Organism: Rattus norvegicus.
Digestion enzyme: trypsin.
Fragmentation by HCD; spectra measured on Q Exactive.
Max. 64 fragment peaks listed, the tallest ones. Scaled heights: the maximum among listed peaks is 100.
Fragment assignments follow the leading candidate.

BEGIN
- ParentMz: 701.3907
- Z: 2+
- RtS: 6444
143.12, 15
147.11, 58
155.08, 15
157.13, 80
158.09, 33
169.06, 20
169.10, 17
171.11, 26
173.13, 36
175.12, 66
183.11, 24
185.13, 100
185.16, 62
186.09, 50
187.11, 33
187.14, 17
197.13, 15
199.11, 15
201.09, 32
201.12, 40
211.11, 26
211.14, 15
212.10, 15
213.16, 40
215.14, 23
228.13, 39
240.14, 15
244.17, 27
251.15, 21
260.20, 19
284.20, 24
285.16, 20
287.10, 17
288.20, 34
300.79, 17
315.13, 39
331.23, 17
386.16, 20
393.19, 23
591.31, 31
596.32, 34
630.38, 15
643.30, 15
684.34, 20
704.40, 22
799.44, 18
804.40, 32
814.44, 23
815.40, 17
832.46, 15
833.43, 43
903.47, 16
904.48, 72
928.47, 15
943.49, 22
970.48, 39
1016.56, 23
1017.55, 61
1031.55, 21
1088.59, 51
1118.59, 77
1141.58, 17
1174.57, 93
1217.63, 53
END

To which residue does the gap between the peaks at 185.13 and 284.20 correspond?
A gap of 99.07 fits valine (V), residue mass 99.07.

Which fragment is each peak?
147.11 [y1]; 260.20 [y2]; 331.23 [y3]; 630.38 [y6]; 832.46 [y7]; 1031.55 [y9]; 1118.59 [y10]; 185.13 [b2]; 284.20 [b3]; 814.44 [y7-H2O]; 943.49 [y8-NH3]; 157.13 [a2]

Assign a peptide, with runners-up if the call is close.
{"ALVSAQW(ox)VAEALK": 0.90}

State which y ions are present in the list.
y1, y2, y3, y6, y7, y9 and y10.

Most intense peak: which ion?
The peak at m/z 185.13 is b2: the first 2 residues (AL), charge 1+.

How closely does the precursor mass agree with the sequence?
m/z calculated: 701.3905. Resulting error: +0.3 ppm.